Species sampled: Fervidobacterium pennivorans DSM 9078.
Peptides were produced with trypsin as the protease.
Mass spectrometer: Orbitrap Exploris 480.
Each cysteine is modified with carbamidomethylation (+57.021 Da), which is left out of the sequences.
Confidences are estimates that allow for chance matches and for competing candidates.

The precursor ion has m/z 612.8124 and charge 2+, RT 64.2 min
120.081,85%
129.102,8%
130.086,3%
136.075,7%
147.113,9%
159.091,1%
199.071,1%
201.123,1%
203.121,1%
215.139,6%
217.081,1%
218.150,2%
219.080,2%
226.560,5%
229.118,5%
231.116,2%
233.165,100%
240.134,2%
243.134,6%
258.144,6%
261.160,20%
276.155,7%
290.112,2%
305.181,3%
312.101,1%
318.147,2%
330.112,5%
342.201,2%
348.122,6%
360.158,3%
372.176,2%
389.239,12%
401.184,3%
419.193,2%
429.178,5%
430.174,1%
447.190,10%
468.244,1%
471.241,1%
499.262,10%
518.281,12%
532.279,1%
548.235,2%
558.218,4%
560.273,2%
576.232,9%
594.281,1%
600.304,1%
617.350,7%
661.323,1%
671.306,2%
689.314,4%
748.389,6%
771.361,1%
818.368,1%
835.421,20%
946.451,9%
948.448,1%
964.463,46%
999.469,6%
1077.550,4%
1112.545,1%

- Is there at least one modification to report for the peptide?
  No, none to report.

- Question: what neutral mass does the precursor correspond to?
  Computed: 1223.610 Da. Method: (m/z − 1.00728) × 2.

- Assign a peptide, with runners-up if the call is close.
  FIESMVEIEK
Est. probability: 0.99

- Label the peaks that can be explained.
  233.165 a2, 120.081 Imm-F, 964.463 y8, 261.160 b2, 835.421 y7, 518.281 y4, 389.239 y3, 447.190 internal-ESMV, 147.113 y1, 946.451 y8-H2O, 129.102 y1-H2O, 617.350 y5, 276.155 y2, 748.389 y6, 348.122 internal-ESM, 243.134 internal-IE, 258.144 y2-H2O, 215.139 internal-IE-CO, 229.118 internal-VE, 330.112 internal-ESM-H2O, 1077.550 y9, 360.158 internal-MVE, 130.086 y1-NH3, 318.147 internal-SMV, 219.080 internal-SM, 372.176 internal-EIE, 342.201 internal-VEI, 231.116 internal-MV, 199.071 internal-ES-H2O, 217.081 internal-ES, 818.368 b7-H2O, 203.121 internal-MV-CO, 201.123 internal-VE-CO, 471.241 internal-VEIE

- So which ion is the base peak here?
  The signal at m/z 233.165 corresponds to a2, namely the first 2 residues (FI), charge 1+, minus CO.

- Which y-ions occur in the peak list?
  y1, y2, y3, y4, y5, y6, y7, y8 and y9.

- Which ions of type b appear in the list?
  b2.

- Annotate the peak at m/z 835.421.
  For m/z 835.421, the assignment is y7: the last 7 residues (SMVEIEK), charge 1+.